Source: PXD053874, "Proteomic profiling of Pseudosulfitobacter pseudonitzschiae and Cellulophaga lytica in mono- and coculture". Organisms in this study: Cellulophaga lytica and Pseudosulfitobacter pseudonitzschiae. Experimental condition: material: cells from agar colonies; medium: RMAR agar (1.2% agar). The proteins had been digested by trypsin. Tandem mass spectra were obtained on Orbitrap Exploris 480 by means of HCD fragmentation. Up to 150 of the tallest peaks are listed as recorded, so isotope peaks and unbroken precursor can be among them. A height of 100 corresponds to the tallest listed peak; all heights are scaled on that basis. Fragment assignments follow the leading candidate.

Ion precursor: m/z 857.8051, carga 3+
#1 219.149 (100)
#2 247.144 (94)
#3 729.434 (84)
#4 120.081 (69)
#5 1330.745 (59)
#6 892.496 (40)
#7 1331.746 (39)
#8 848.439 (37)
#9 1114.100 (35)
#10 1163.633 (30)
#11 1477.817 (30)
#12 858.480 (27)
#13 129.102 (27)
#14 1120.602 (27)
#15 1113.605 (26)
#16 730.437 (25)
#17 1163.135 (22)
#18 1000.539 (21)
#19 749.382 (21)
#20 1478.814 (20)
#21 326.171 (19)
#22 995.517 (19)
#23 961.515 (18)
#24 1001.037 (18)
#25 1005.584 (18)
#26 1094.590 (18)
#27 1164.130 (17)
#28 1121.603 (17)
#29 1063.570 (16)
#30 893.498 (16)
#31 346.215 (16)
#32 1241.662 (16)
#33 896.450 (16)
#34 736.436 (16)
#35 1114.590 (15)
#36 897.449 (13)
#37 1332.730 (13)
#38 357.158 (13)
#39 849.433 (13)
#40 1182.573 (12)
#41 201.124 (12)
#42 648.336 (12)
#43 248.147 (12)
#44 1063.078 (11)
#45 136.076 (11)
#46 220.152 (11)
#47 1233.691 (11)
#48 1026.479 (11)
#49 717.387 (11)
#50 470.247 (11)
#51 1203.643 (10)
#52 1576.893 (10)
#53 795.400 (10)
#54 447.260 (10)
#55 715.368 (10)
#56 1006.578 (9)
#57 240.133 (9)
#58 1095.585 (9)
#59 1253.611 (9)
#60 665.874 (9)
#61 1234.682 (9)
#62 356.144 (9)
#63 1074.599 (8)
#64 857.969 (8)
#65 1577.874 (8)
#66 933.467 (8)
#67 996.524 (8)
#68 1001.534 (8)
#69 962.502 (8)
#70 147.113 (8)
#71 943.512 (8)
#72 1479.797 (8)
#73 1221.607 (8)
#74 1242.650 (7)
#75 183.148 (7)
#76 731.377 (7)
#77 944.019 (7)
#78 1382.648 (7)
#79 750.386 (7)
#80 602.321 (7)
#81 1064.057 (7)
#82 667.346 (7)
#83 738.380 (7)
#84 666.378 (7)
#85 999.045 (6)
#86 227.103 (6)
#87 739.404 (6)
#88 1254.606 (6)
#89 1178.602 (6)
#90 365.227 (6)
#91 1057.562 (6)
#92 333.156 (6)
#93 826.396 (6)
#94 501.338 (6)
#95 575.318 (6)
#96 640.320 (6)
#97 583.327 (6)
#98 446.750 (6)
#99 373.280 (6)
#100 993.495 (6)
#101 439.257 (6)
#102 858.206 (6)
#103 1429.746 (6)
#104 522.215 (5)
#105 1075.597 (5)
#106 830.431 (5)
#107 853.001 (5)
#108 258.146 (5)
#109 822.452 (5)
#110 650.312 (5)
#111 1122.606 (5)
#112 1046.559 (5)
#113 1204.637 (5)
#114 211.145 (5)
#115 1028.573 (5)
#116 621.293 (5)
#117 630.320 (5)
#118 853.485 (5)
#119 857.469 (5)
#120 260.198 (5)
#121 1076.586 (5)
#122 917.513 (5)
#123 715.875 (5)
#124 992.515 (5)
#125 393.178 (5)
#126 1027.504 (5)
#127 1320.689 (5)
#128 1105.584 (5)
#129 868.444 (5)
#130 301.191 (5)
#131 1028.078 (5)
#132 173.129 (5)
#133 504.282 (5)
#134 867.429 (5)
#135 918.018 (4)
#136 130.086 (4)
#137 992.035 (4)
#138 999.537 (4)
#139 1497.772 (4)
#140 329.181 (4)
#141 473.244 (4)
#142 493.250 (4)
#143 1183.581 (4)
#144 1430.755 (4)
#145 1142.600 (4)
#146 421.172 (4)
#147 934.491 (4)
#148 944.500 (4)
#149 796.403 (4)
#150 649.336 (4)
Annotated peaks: 120.081 (imm(F)), 129.102 (y1-H2O), 130.086 (y1-NH3), 136.076 (imm(Y)), 147.113 (y1), 173.129 (internal VT-CO), 183.148 (internal PL-CO), 201.124 (internal VT), 211.145 (internal PL), 219.149 (a2), 220.152 (a2 13C), 240.133 (internal EK-H2O), 247.144 (b2), 248.147 (b2 13C), 258.146 (internal EK), 260.198 (y2), 326.171 (internal PLD), 329.181 (internal VTGA), 346.215 (b3), 357.158 (internal PMQ), 373.280 (y3), 393.178 (internal TGAY), 421.172 (internal GAYE), 439.257 (internal PLDI), 446.750 (y7²⁺), 447.260 (b4), 470.247 (internal PMQL), 501.338 (y4), 504.282 (b5), 575.318 (b6), 583.327 (internal PMQLL), 602.321 (internal PLDIY), 665.874 (y11²⁺), 666.378 (y11²⁺ 13C), 717.387 (b13-H2O²⁺), 729.434 (y6), 730.437 (y6 13C), 738.380 (b7), 739.404 (y12²⁺), 853.001 (y14²⁺), 867.429 (b8), 892.496 (y7), 893.498 (y7 13C), 917.513 (y15²⁺), 918.018 (y15²⁺ 13C), 961.515 (b17-H2O²⁺), 995.517 (b9), 996.524 (b9 13C), 999.045 (y16²⁺), 1005.584 (y8), 1063.078 (y18²⁺), 1063.570 (y18²⁺ 13C), 1076.586 (b10-H2O), 1094.590 (b10), 1095.585 (b10 13C), 1113.605 (y19²⁺), 1114.100 (y19²⁺ 13C), 1120.602 (y9), 1121.603 (y9 13C), 1122.606 (y9 13C2), 1163.135 (y20²⁺), 1163.633 (y20²⁺ 13C), 1164.130 (y20²⁺ 13C2), 1203.643 (y21-H2O²⁺), 1233.691 (y10), 1241.662 (b11), 1320.689 (b12-H2O), 1330.745 (y11), 1331.746 (y11 13C), 1477.817 (y12), 1478.814 (y12 13C), 1576.893 (y13)
Possible sequences:
#1 FVVTGAYEKVFPLDIYPMQLLK | 0.99
Modifications: none
Intensity explained: 66%
Backbone bonds with an ion: 19 of 21
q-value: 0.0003
From protein: Na(+)-translocating NADH-quinone reductase subunit A (nqrA, F0RB65)
Neutral mass: 2570.393 Da
Specificity: one end was not made by the enzyme
Order not shown by the fragments: F1-V2, P17-M18